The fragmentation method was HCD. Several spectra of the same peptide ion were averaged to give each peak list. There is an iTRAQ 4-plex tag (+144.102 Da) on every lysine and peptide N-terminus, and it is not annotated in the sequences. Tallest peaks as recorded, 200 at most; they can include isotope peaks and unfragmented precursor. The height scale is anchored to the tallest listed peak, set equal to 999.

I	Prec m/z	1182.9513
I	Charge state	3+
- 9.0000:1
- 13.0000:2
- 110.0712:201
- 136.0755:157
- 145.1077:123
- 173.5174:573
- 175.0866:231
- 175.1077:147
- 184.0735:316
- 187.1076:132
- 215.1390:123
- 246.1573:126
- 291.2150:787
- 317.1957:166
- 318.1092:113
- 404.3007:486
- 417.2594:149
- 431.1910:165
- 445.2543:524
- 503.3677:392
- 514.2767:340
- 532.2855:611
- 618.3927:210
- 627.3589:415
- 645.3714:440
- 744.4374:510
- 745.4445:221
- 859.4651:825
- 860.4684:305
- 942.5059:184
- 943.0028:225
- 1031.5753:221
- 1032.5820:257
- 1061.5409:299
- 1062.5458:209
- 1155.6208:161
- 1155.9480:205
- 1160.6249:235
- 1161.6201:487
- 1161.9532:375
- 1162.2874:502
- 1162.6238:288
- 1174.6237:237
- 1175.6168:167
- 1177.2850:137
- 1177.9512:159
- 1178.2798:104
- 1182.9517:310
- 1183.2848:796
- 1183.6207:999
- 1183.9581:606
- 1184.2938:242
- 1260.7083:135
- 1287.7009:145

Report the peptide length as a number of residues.
It has 29 residues.

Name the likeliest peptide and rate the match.
TAQSIVDW[Oxidation]LLQM[Oxidation]TGPVFSHVEGNIEDVLK
Reliability: very high, 99%
Close rivals: nothing close

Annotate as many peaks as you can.
291.2150 = y1 | 404.3007 = y2 | 503.3677 = y3 | 618.3927 = y4 | 1031.5753 = y8 | 1160.6249 = y9 | 942.5059 = y16++ | 246.1573 = b1 | 317.1957 = b2 | 445.2543 = b3 | 532.2855 = b4 | 645.3714 = b5 | 744.4374 = b6 | 859.4651 = b7 | 1061.5409 = b8 | 1174.6237 = b9 | 1287.7009 = b10 | 514.2767 = b4-H2O | 627.3589 = b5-H2O | 417.2594 = a3 | 1161.6201 = p-CH4SO+++ | 1177.2850 = p-NH3+++ | 1182.9517 = p+++ | 318.1092 = internal-DW[Oxidation] | 431.1910 = internal-DW[Oxidation]L | 110.0712 = immonium H | 145.1077 = tag ion | 745.4445 = b6 M+1 | 860.4684 = b7 M+1 | 943.0028 = y16++ M+1 | 1032.5820 = y8 M+1 | 1062.5458 = b8 M+1 | 1161.9532 = p-CH4SO+++ M+1 | 1162.2874 = p-CH4SO+++ M+2 | 1162.6238 = p-CH4SO+++ M+3 | 1175.6168 = b9 M+1 | 1183.2848 = p+++ M+1 | 1183.6207 = p+++ M+2 | 1183.9581 = p+++ M+3

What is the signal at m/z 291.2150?
m/z 291.2150 is labelled y1, which refers to the last residue (K), charge 1+.

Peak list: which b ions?
b1, b2, b3, b4, b5, b6, b7, b8, b9 and b10.